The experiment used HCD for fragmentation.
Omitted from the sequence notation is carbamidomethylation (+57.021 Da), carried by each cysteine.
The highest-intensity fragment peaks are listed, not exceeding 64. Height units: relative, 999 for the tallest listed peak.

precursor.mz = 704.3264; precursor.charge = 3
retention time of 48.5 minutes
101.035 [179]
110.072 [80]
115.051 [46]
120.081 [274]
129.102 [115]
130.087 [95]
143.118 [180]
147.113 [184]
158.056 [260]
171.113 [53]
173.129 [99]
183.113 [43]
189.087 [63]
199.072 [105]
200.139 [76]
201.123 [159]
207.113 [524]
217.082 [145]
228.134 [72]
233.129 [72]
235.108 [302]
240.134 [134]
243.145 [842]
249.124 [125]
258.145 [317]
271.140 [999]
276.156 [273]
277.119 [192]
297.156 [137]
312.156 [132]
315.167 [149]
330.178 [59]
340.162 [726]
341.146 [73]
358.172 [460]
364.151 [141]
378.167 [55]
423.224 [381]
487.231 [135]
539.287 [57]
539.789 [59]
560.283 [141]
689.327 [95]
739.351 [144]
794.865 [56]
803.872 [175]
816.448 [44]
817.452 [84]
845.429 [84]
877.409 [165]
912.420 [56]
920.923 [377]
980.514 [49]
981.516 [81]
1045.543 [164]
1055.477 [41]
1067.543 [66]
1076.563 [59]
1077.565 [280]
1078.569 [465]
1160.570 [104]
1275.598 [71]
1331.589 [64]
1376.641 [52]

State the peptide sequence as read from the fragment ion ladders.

A precursor at m/z 704.3264 with charge 3+ means a neutral mass of 2109.957 Da.

y ladder (C-terminus first), start = water + proton (19.018):
y1 147.113: +128.095 = K
y2 276.156: +129.043 = E
y3 423.224: +147.068 = F
y4 560.283: +137.059 = H
y5 689.327: +129.044 = E
y6 845.429: +156.102 = R
y8 1045.543: +200.114 = a mass that would fit L/I + S, or T + V
y9 1160.570: +115.027 = D
y10 1275.598: +115.028 = D
y11 1376.641: +101.043 = T
Between the last y ion and the whole peptide (MH+): 734.32 = residues not identified by this step

b ions: N-terminus first, starting mass one proton (1.007):
b1 101.035: +100.028 = G with the terminal +43.01
b2 158.056: +57.021 = G
b3 271.140: +113.084 = L/I
b4 358.172: +87.032 = S

The complement of y 1376.641 lies 377.16 from b 358.172: residues not identified by this step

Sequence with mass gaps: [+43.0058]-GGLS{377.16}TDD{200.114}REHFEK. Leu and Ile weigh the same, so both are written L.

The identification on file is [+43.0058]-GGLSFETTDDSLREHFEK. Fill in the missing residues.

FET weighs 377.159, for the gap of 377.16.
SL weighs 200.116, for the gap of 200.114.
Peptide mass: 2109.960 Da (calculated).

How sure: 0.99
Ion assignments:
271.140	b3+
243.145	a3+
340.162	b4-H2O+
207.113	int(SF-CO)
358.172	b4+
423.224	y3+
920.923	y15++
258.145	y2-H2O+
235.108	int(SF)
120.081	imm F
276.156	y2+
158.056	b2+
277.119	int(FE)
147.113	y1+
143.118	int(GL-CO)
101.035	b1+
803.872	y13++
877.409	y14++
1045.543	y8+
201.123	int(LS)
217.082	int(TD)
739.351	y12++
364.151	int(SFE)
560.283	y4+
487.231	b5-H2O+
249.124	int(FE-CO)
129.102	y1-H2O+
199.072	int(TD-H2O)
1160.570	y9+
173.129	int(LS-CO)
130.087	y1-NH3+
689.327	y5+
845.429	y6+
110.072	imm H
1275.598	y10+
189.087	int(TD-CO)
330.178	a4+
794.865	y13-H2O++
378.167	int(FET)
171.113	int(GL)
1376.641	y11+
183.113	int(LS-H2O)